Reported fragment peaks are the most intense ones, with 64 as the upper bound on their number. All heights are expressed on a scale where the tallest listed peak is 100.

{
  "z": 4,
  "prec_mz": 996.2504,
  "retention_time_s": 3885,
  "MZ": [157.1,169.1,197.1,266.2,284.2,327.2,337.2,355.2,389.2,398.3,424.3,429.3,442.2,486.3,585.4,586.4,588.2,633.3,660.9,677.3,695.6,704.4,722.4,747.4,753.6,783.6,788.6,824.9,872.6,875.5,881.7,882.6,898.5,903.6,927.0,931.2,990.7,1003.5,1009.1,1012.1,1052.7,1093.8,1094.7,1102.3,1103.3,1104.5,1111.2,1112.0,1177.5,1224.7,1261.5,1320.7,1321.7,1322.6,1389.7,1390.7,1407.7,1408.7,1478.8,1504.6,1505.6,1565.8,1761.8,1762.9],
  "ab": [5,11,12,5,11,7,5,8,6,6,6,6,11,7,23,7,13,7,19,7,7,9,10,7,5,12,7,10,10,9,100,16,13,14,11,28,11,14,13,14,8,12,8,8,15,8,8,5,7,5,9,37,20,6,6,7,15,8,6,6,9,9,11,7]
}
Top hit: NRGTGFNQNNGTGSENFGLGVVPVSASPSSVEVHPVLEK
Chance of being right: 99%
Modified residues: none
Formula: C171H269N51O59
Matched intensity: 66%
Bonds covered: 22 of 38
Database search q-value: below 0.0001
Source protein: YTH domain-containing family protein 3 (Ythdf3, Q8BYK6)
Location: 359-397
Species: Mus musculus
Measured neutral mass: 3980.972 Da
Residues the ladder does not order: N1-T4, G11-T12, G13-E15, P23-V24, P28-V33, P35-V36, L37-K39
Fragment matches: y3+ at 389.2, y5+ at 585.4, y6+ at 722.4, y12+ at 1320.7, y12++ at 660.9, y13+ at 1407.7, y14+ at 1478.8, y15+ at 1565.8, y15++ at 783.6, y17+ at 1761.8, y17++ at 881.7, y18++ at 931.2, y20++ at 1009.1, y22++ at 1093.8, y24++ at 1224.7, b4+ at 429.3, b5+ at 486.3, b6+ at 633.3, b7+ at 747.4, b8+ at 875.5, b10+ at 1103.3, b12+ at 1261.5, b16++ at 824.9, b17++ at 898.5, b18++ at 927.0, b20++ at 1012.1, y13-H2O+ at 1389.7, y13-NH3+ at 1390.7, y13++ or y6-H2O+ at 704.4, y5+ iso1 at 586.4, b10+ iso1 at 1104.5, y12+ iso1 at 1321.7, y13+ iso1 at 1408.7, y17+ iso1 at 1762.9

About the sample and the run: The peptides come from proteins digested with trypsin. MS instrument: Orbitrap Fusion | fragmentation: HCD. Fragment tolerance: 0.5 m/z.